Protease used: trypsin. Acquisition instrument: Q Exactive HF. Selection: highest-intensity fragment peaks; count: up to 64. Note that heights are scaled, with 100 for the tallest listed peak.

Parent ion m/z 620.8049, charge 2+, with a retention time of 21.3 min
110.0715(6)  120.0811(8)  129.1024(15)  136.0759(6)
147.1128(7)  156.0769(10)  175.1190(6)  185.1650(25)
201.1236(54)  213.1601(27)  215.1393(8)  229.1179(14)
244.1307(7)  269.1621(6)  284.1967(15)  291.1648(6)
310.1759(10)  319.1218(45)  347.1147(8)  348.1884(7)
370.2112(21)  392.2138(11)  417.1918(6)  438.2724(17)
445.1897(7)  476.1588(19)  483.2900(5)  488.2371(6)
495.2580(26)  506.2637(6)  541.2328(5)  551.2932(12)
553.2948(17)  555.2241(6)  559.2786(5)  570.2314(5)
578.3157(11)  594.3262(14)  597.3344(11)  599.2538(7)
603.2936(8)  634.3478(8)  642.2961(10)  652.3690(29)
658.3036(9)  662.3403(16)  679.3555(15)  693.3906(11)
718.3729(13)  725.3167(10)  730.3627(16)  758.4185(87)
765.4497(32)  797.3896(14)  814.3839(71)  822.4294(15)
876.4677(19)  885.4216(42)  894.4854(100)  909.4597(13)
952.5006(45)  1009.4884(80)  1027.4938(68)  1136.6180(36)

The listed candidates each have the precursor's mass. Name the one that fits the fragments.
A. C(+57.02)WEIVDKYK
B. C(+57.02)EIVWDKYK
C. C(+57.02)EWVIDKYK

Option A. Matched ions (b and y): 9 for A, 4 for B and 6 for C.

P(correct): 99%
Peak labels: 147.11 y1; 310.18 y2; 438.27 y3; 553.29 y4; 652.37 y5; 765.45 y6; 894.49 y7; 347.11 b2; 476.16 b3; 129.10 y1-H2O; 634.35 y5-H2O; 876.47 y7-H2O; 319.12 a2; 506.26 int VDKY; 136.08 Y immonium